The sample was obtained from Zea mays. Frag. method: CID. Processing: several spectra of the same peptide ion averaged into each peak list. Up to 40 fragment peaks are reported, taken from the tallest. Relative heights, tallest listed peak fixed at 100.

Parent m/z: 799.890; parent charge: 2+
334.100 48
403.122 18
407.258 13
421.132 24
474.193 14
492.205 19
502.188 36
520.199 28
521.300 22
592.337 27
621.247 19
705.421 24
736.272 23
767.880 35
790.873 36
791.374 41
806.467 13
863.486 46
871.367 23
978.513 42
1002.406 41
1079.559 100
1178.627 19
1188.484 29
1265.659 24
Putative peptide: M[Oxidation]GESVTDGTLANFLK
How sure: 99%
Mods: oxidation on M1
Chemical formula: C68H111N17O25S
Bond coverage: 10 of 14
Stretches of unproven order: M1-E3, F13-K15
Peak identities: y10 1079.559, b3 334.100, y8 863.486, y9 978.513, p-H2O++ isotope 791.374, b5-H2O 502.188, p-H2O++ 790.873, p-CH4SO++ 767.880, b5 520.199, y5 592.337, y12 1265.659, y6 705.421, b4 421.132, b7 736.272, y4 521.300, b6 621.247, y11 1178.627, a5 492.205, b4-H2O 403.122, y7 806.467, y3 407.258